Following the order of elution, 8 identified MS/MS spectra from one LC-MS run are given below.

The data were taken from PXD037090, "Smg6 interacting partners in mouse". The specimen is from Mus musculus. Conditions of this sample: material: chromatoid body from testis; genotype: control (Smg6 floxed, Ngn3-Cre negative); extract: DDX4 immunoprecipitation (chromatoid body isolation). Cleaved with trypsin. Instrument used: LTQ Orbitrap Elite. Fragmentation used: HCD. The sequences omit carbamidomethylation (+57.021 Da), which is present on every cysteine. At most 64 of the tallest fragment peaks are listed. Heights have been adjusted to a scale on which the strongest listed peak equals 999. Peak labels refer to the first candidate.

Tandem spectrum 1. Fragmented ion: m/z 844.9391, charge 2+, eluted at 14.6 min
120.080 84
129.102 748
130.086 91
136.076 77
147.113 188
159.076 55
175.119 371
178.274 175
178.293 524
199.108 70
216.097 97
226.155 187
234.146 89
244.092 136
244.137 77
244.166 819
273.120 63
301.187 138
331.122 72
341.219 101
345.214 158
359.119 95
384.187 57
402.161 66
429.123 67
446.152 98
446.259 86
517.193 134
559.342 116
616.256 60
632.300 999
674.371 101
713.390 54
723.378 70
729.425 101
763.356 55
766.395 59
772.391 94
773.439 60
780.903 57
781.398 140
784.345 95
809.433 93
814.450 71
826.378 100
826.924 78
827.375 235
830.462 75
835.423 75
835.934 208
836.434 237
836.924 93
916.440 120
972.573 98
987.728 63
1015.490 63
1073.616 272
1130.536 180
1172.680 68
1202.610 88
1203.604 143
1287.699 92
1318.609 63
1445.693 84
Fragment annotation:
y2: 244.166
y1-H2O: 129.102
y10: 1073.616
precursor-NH3^2: 836.434
b8-H2O: 827.375
precursor-H2O^2: 835.934
y1: 147.113
y2-H2O: 226.155
b11: 1130.536
y3: 345.214
internal TKA: 301.187
b5: 517.193
b9: 916.440
y5: 559.342
y6: 674.371
internal SNED: 446.152
y9: 972.573
internal NED: 359.119
y15^2: 809.433
y12: 1287.699
y1-NH3: 130.086
y4: 446.259
b14: 1445.693
internal SNE: 331.122
y11: 1172.680
b4: 402.161
b3: 273.120
b10: 1015.490
b6: 616.256
y7: 773.439
b2: 159.076
Best hit: ASNEDVTKAVDITTPK (prob. 99%)
Calculated monoisotopic mass: 1687.8628 Da
Precursor mass error: +0.5 ppm
Bond coverage: 14 of 15
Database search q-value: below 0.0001

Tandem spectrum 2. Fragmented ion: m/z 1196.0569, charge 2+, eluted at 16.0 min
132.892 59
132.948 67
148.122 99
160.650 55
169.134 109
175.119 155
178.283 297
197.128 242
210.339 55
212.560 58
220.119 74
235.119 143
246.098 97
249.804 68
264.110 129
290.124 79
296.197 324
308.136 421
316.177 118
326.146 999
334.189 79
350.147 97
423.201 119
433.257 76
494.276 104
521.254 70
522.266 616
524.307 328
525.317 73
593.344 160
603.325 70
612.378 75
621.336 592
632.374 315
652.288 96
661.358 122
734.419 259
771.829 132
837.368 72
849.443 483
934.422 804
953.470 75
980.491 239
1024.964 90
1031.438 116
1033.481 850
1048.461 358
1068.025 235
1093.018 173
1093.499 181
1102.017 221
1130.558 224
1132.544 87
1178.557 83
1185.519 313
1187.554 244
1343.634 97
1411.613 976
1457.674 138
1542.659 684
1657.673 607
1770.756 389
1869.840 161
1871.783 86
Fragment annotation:
b3: 326.146
y13: 1411.613
y19^2: 1033.481
y9: 934.422
y14: 1542.659
b5: 522.266
y15: 1657.673
b6: 621.336
b8: 849.443
b3-H2O: 308.136
y16: 1770.756
y10: 1048.461
internal PVVID: 524.307
internal PVV: 296.197
y11: 1185.519
b7: 734.419
precursor-NH3^2: 1187.554
internal PV: 197.128
b9: 980.491
y20^2: 1102.017
y20-NH3^2: 1093.499
y20-H2O^2: 1093.018
y17: 1869.840
a6: 593.344
y1: 175.119
internal HP: 235.119
b13: 1457.674
y14^2: 771.829
b4: 423.201
y10-NH3: 1031.438
internal PV-CO: 169.134
b12: 1343.634
y6: 652.288
y19-NH3^2: 1024.964
internal HPV: 334.189
internal HPVV: 433.257
y8: 837.368
y5: 521.254
b6-H2O: 603.325
Best hit: TSHPVVIDMPEHNPGQMGGTMR (prob. 99%)
Calculated monoisotopic mass: 2390.0930 Da
Precursor mass error: +2.6 ppm
Bond coverage: 15 of 21
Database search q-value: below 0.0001

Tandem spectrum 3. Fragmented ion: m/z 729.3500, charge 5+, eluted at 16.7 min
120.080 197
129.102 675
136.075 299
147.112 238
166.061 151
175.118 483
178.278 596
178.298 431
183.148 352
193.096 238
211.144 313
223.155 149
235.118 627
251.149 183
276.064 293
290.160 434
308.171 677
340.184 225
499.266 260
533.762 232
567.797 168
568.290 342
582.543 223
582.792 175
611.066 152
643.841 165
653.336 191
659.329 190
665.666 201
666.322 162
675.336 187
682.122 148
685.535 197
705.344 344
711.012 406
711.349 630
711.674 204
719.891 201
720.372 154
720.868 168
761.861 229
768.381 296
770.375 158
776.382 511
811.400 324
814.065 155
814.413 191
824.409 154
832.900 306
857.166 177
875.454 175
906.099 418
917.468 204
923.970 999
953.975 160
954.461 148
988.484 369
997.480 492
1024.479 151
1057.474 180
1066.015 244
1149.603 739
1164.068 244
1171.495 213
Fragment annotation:
y18^3 13C: 711.349
y20^3: 776.382
y17^2: 997.480
y1: 175.118
y18^3: 711.012
y17-H2O^2: 988.484
b5: 568.290
y14^2: 832.900
Y immonium: 136.075
y13^2: 768.381
y9^2: 499.266
y18^2: 1066.015
y20^2: 1164.068
a2: 193.096
y12^2: 675.336
y10^2: 567.797
y16^2: 953.975
Best hit: GYPHLCSICDLPVHSNKEWSQHINGASHSRR (prob. 90%)
Calculated monoisotopic mass: 3641.7117 Da
Precursor mass error: +0.5 ppm
Bond coverage: 11 of 30
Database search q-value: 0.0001

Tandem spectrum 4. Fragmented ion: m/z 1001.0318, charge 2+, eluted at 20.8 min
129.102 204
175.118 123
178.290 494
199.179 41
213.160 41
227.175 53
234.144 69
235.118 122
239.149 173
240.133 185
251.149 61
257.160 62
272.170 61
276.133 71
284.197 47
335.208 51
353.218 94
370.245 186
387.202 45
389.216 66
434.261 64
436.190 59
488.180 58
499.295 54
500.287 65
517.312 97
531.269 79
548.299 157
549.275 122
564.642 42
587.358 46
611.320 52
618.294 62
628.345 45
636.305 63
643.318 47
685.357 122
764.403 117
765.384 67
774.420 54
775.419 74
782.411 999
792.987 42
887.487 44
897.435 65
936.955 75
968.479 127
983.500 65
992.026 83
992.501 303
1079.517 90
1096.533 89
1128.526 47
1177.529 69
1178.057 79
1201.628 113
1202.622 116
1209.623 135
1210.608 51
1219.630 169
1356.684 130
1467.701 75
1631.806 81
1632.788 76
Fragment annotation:
y7: 782.411
precursor-NH3^2: 992.501
y1-H2O: 129.102
b3: 370.245
b2-NH3: 240.133
b2-H2O: 239.149
b10: 1219.630
y5: 548.299
y11: 1209.623
y12: 1356.684
y9: 968.479
internal PH: 235.118
internal PHNSL: 549.275
y6: 685.357
y7-H2O: 764.403
b10-NH3: 1202.622
b10-H2O: 1201.628
b4: 517.312
b3-NH3: 353.218
y10-NH3: 1079.517
y10: 1096.533
precursor-H2O^2: 992.026
y14: 1631.806
y5-NH3: 531.269
y13-NH3: 1467.701
b6-NH3: 775.419
internal FQ: 276.133
y2: 234.144
y7-NH3: 765.384
internal LFQ: 389.216
y8: 897.435
b4-NH3: 500.287
y4: 434.261
internal PHNSLS: 636.305
b2: 257.160
internal PHNS: 436.190
b4-H2O: 499.295
b6-H2O: 774.420
b5-NH3: 628.345
Best hit: QKLFQFLQADPHNSLSK (prob. 99%)
Calculated monoisotopic mass: 2000.0480 Da
Precursor mass error: +0.5 ppm
Bond coverage: 13 of 16
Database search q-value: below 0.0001

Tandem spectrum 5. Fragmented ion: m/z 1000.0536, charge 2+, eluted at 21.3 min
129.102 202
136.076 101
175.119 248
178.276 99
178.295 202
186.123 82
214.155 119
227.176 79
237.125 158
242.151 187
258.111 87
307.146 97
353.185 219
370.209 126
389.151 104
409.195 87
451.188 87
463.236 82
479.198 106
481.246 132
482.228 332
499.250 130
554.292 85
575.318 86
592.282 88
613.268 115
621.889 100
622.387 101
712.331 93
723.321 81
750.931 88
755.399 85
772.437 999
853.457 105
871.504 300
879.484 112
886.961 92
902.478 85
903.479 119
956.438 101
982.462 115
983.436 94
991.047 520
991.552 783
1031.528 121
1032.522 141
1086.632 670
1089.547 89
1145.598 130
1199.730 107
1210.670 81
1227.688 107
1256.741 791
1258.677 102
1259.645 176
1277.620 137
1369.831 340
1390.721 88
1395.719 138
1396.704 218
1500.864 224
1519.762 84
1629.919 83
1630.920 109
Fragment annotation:
y7: 772.437
y12: 1256.741
precursor-NH3^2: 991.552
y10: 1086.632
precursor-H2O^2: 991.047
y13: 1369.831
b4-NH3: 482.228
y8: 871.504
y1: 175.119
y14: 1500.864
b3-NH3: 353.185
b2: 242.151
b4-H2O: 481.246
b4: 499.250
b3: 370.209
a2: 214.155
b5-NH3: 613.268
y16^2: 879.484
y15 13C: 1630.920
y11: 1199.730
b11: 1227.688
b16-H2O^2: 853.457
internal QEM: 389.151
y14^2: 750.931
internal QE: 258.111
y7-NH3: 755.399
y15: 1629.919
b11-NH3: 1210.670
Best hit: QLQEMLGLSKVPVTQATR (prob. 99%)
Calculated monoisotopic mass: 1998.0932 Da
Precursor mass error: -0.3 ppm
Bond coverage: 10 of 17
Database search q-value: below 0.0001

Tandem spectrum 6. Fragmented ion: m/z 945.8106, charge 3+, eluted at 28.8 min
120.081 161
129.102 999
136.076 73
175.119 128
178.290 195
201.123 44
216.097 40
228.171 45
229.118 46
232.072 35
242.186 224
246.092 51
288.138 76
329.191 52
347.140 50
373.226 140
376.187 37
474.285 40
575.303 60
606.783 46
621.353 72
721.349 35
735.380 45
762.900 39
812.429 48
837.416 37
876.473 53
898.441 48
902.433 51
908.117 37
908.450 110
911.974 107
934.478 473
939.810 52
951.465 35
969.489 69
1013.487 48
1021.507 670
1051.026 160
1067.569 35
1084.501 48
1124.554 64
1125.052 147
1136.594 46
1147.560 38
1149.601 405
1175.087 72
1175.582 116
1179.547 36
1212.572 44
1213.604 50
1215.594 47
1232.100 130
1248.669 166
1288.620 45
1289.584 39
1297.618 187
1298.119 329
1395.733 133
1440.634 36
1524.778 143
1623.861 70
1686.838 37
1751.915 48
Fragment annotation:
y8: 1021.507
y7: 934.478
y9: 1149.601
y21^2 13C: 1298.119
b2: 242.186
y21^2: 1297.618
y10: 1248.669
F immonium: 120.081
y17^2: 1051.026
y18^2 13C: 1125.052
y12: 1524.778
b3: 373.226
y11: 1395.733
y20^2: 1232.100
y1: 175.119
y19^2 13C: 1175.582
y22^3 13C: 908.450
y15^2: 911.974
Y immonium: 136.076
y4: 621.353
y19^2: 1175.087
y13: 1623.861
y16^2: 969.489
y18^2: 1124.554
y9^2: 575.303
y14^2: 876.473
precursor-H2O^3: 939.810
internal MN: 246.092
internal MNT: 347.140
y13^2: 812.429
b7: 898.441
b8: 1013.487
y14: 1751.915
b9: 1084.501
b10^2: 606.783
internal VE: 229.118
b6: 735.380
internal VK: 228.171
y21-H2O^2: 1288.620
internal VE-CO: 201.123
b10: 1212.572
internal NT: 216.097
y3: 474.285
y12^2: 762.900
internal VEF: 376.187
y22^3: 908.117
b14: 1686.838
y6: 837.416
b16^2: 951.465
Best hit: LKMNTFYDAQVEFVKSPSEFWIR (prob. 99%)
Calculated monoisotopic mass: 2834.4102 Da
Precursor mass error: -0.1 ppm
Bond coverage: 20 of 22
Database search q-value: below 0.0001

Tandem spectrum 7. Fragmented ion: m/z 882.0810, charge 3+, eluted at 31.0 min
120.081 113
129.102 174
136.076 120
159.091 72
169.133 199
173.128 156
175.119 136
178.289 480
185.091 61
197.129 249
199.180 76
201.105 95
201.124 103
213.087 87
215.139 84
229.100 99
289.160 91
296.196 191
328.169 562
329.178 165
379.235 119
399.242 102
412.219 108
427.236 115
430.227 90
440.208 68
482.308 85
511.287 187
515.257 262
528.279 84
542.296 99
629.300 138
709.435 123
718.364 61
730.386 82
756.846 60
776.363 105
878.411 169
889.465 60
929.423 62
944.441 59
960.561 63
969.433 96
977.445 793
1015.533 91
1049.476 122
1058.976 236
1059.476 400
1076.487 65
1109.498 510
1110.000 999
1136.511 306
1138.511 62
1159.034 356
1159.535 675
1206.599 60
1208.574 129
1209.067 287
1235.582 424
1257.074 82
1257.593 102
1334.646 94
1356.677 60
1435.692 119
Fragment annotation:
y18^2 13C: 1110.000
y16^2: 977.445
y19^2 13C: 1159.535
b3: 328.169
y18^2: 1109.498
y17^2 13C: 1059.476
y19^2: 1159.034
y20^2 13C: 1209.067
y17^2: 1058.976
internal PVV: 296.196
y7: 878.411
y1: 175.119
y20^2: 1208.574
Y immonium: 136.076
b4: 427.236
a4: 399.242
b2: 229.100
a2: 201.105
b5: 528.279
W immonium: 159.091
y6: 718.364
y12^2: 756.846
Best hit: MPVVTYPCALYGLWDCGRGWSR (prob. 90%)
Calculated monoisotopic mass: 2643.2185 Da
Precursor mass error: +1.0 ppm
Bond coverage: 9 of 21
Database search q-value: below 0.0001
Probably co-isolated: SIQTVVSCLFNPENR [z=2] - b2 201.124, y2 289.160, b4 430.227, y4 515.257, y5 629.300, y6 776.363, y8 1049.476, y9 1136.511, y10 1235.582, y11 1334.646, y12 1435.692

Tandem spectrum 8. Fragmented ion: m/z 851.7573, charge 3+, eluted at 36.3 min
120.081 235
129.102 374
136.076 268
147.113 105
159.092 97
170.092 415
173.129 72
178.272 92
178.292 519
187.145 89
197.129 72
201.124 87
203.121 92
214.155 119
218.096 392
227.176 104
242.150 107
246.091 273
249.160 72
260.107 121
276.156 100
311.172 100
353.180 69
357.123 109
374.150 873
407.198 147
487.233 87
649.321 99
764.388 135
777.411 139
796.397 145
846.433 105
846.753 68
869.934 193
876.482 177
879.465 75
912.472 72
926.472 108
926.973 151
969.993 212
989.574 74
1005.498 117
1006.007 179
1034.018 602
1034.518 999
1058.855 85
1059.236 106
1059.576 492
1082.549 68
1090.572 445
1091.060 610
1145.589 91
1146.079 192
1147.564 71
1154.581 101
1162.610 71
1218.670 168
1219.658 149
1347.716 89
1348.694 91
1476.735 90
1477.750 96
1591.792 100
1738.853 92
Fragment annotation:
y19^2 13C: 1034.518
b3: 374.150
y19^2: 1034.018
y20^2: 1090.572
a2: 218.096
y1-H2O: 129.102
b2: 246.091
F immonium: 120.081
y17^2: 969.993
y15^2: 869.934
y21-NH3^2: 1146.079
y18^2 13C: 1006.007
y7: 876.482
y11: 1218.670
y16^2 13C: 926.973
y3: 407.198
y14^2: 796.397
y6: 777.411
internal MQ: 260.107
internal QI-CO: 214.155
y18^2: 1005.498
b3-NH3: 357.123
y16^2: 926.472
internal QI: 242.150
y1: 147.113
y21^2: 1154.581
y14: 1591.792
y2: 276.156
y5: 649.321
y13 13C: 1477.750
y15: 1738.853
y21-H2O^2: 1145.589
y13: 1476.735
y12: 1347.716
b4: 487.233
internal SL: 201.124
y8: 989.574
internal SL-CO: 173.129
Best hit: NMQIGASLFDEEGATIVKEIMEK (prob. 99%)
Calculated monoisotopic mass: 2552.2502 Da
Precursor mass error: -0.1 ppm
Bond coverage: 18 of 22
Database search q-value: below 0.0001